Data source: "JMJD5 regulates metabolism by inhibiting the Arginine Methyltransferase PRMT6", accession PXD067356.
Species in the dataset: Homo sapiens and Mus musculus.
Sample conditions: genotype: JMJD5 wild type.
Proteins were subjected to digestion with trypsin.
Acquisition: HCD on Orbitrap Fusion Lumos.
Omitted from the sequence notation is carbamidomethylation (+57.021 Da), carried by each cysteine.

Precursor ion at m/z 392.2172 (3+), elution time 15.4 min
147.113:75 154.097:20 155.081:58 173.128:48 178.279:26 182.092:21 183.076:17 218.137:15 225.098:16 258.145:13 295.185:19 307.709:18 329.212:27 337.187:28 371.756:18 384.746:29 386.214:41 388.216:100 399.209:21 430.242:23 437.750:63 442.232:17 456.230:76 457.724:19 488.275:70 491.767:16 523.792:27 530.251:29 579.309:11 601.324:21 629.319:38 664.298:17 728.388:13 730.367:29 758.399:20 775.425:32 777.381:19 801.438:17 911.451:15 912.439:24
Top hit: QATVMRQNVK 99%
Modifications: none | Precursor error: +0.8 ppm | Matched intensity: 46% | Cleavages seen: 4 of 9 | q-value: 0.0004 | Neutral mass: 1173.630 Da | Residues the ladder does not order: A2-T3, M5-V9
Interpreted peaks: 147.113 (y1), 775.425 (y6), 388.216 (y6(2+)), 437.750 (y7(2+)), 523.792 (y9(2+)), 758.399 (y6-17), 182.092 (b2-18), 183.076 (b2-17), 399.209 (b7-18(2+)), 911.451 (b8-18), 912.439 (b8-17), 456.230 (b8-18(2+)), 386.214 (prec-18(3+)), 530.251 (int MRQN)